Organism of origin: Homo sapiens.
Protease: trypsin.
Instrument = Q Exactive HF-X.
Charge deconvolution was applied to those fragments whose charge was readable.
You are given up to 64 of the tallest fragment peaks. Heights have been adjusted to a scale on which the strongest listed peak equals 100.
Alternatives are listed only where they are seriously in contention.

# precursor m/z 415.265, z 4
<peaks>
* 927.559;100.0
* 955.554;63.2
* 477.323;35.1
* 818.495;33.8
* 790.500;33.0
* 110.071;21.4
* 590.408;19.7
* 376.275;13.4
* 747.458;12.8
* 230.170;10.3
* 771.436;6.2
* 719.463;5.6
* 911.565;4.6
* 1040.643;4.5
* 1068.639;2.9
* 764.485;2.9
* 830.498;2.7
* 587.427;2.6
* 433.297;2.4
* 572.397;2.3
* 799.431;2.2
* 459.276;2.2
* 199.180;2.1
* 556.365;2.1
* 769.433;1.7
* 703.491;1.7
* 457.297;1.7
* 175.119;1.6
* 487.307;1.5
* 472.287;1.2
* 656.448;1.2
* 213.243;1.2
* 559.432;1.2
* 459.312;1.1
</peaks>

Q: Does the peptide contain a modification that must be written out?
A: Yes. To be listed: a TMT 6/10/11-plex tag on the N-terminus, a TMT 6/10/11-plex tag on K1, carbamidomethylation on C2 and a TMT 6/10/11-plex tag on K8.

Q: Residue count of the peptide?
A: Its length is 8 residues.

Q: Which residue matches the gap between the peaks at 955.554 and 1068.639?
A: Observed 113.085, residue mass 113.084, matched to leucine or isoleucine (L/I).

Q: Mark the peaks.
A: 376.28 is y1 +K[+229.1629]; 477.32 is y2 +T; 590.41 is y3 +L; 703.49 is y4 +I; 587.43 is b1 +[+229.1629]-K[+229.1629]; 747.46 is b2 +C[+57.0215]; 818.50 is b3 +A; 955.55 is b4 +H; 1068.64 is b5 +I; 459.31 is y2-H2O; 572.40 is y3-H2O; 559.43 is a1; 719.46 is a2; 790.50 is a3; 927.56 is a4; 1040.64 is a5; 110.07 is imm(H); 230.17 is tag ion

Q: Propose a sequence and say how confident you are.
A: [+229.1629]-K[+229.1629]C[+57.0215]AHILTK[+229.1629]
Posterior probability: 0.99
Lower-ranked matches: none

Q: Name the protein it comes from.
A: Coatomer subunit gamma-1 (COPG1, Q9Y678), residues 43 to 50.